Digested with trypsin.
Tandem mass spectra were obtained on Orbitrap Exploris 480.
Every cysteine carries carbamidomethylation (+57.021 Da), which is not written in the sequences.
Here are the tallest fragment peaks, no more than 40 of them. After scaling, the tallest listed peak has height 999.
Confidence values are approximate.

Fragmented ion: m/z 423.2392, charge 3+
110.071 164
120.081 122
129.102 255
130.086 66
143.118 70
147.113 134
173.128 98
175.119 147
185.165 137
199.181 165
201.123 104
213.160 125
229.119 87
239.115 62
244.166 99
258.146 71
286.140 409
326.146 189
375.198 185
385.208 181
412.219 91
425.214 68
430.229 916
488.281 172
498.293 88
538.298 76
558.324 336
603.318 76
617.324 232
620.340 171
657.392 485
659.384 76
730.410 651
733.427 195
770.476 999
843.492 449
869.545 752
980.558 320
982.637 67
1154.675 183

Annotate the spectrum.
110.071 (H immonium), 175.119 (y1), 326.146 (internal STH), 375.198 (y3), 425.214 (b4), 488.281 (y4), 538.298 (b5), 617.324 (y5), 730.410 (y6), 843.492 (y7), 980.558 (y8)

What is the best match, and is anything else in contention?
#1 VSTHILEIAER (prob. 0.99)